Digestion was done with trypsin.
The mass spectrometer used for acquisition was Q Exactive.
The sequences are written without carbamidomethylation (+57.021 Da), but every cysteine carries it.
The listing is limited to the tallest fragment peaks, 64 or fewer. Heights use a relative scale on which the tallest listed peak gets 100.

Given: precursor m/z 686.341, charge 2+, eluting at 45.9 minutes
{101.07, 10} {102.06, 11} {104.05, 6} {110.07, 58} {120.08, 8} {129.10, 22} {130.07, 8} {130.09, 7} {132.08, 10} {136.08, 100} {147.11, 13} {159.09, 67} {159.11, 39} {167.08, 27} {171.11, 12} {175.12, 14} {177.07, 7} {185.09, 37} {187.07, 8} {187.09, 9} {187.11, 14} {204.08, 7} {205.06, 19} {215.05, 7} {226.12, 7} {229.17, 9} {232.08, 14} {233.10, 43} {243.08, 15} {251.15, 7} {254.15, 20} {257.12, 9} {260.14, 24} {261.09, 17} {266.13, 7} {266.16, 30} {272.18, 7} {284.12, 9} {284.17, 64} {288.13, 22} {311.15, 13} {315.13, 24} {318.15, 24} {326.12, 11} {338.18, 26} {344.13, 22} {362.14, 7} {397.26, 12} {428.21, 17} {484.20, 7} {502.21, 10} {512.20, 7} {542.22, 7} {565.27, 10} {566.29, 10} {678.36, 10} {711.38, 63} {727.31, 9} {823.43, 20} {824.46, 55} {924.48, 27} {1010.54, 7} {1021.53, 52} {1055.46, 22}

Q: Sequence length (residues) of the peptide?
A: Number of residues: 11.

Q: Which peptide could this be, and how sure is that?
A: EMTWLGEQIHK
Est. probability: 0.99

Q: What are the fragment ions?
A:
imm W: 159.09
y2: 284.17
y6: 711.38
imm H: 110.07
y7: 824.46
a2: 233.10
y2-H2O: 266.16
GEQ internal: 315.13
b3-H2O: 344.13
y1-H2O: 129.10
b2: 261.09
b2-H2O: 243.08
y1: 147.11
y3: 397.26
a1: 102.06
imm Q: 101.07
y8: 1010.54
y1-NH3: 130.09
b3: 362.14
imm M: 104.05